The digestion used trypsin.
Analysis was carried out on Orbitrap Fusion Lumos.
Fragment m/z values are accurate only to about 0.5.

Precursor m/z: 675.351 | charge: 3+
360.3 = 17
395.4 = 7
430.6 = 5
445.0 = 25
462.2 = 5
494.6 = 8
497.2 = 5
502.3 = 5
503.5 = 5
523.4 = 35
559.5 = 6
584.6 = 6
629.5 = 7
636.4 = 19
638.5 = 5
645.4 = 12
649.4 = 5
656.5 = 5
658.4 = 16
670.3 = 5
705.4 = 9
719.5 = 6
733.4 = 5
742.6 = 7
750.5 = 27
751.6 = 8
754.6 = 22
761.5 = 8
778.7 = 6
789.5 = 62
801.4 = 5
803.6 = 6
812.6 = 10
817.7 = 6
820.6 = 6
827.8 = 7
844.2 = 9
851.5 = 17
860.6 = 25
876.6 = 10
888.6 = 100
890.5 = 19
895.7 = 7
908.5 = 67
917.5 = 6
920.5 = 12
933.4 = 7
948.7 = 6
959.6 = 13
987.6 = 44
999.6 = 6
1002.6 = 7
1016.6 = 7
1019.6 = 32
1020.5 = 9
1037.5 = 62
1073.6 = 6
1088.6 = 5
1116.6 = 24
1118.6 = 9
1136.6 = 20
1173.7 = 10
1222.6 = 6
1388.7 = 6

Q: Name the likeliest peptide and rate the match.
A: AYARPVMVVEGTNLYGQR
Conf.: very strong, 99%

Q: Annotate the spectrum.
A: y3 = 360.3 | b7(2+) = 395.4 | b8(2+) = 445.0 | b4 = 462.2 | b9(2+) = 494.6 | y4 = 523.4 | y5 = 636.4 | b6 = 658.4 | b14-H2O(2+) = 742.6 | y6 = 750.5 | a7 = 761.5 | b7 = 789.5 | y7 = 851.5 | b8 = 888.6 | y8-H2O = 890.5 | y16(2+) = 895.7 | y8 = 908.5 | b9 = 987.6 | y9 = 1037.5 | b10 = 1116.6 | y10-H2O = 1118.6 | y10 = 1136.6 | b11 = 1173.7 | b13 = 1388.7

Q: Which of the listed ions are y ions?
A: y3, y4, y5, y6, y7, y8, y9, y10 and y16.

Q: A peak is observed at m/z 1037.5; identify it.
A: For m/z 1037.5, the assignment is y9: the last 9 residues (EGTNLYGQR), charge 1+.